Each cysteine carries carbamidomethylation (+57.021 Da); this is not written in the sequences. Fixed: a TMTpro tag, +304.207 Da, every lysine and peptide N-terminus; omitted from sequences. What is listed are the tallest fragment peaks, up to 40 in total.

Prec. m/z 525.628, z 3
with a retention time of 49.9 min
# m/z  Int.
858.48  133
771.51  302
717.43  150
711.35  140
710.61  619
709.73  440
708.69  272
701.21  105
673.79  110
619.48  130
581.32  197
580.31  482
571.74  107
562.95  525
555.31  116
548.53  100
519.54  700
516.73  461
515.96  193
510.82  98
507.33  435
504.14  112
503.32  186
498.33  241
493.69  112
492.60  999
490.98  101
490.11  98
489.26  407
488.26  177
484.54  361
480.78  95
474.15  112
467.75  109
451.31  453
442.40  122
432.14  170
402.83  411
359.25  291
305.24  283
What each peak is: [(451.31, "y1"), (580.31, "y2"), (717.43, "y3"), (359.25, "y3++"), (402.83, "y4++"), (467.75, "y5++"), (510.82, "y6++"), (442.40, "b1"), (555.31, "b2"), (771.51, "b4"), (858.48, "b5"), (498.33, "b6++"), (562.95, "b7++"), (489.26, "b6-H2O++"), (519.54, "parent-H2O+++"), (581.32, "y2 13C")]
Assignment: HISESHEK
Certainty: secure
Modifications: only the fixed ones; Share of listed intensity explained: 44%; Bond coverage: 7 of 7; Species: Homo sapiens; Order taken from the database: none

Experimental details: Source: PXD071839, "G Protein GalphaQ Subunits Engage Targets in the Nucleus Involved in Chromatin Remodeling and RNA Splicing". The sample was taken from Homo sapiens. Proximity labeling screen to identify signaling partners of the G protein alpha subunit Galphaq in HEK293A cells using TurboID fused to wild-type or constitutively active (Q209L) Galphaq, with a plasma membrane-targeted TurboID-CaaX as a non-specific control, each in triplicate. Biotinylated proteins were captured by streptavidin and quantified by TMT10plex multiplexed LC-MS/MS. Conditions of this sample: strain: HEK293A; material: cells; extract: streptavidin pulldown of biotinylated proteins; multiplexed conditions: Galphaq(Q209L)-TurboID, Galphaq(wild type)-TurboID, TurboID-CaaX control. Proteins were cut into peptides with trypsin. Instrument: Orbitrap Fusion, CID. Fragments were measured at unit resolution, so match them within 0.5 m/z.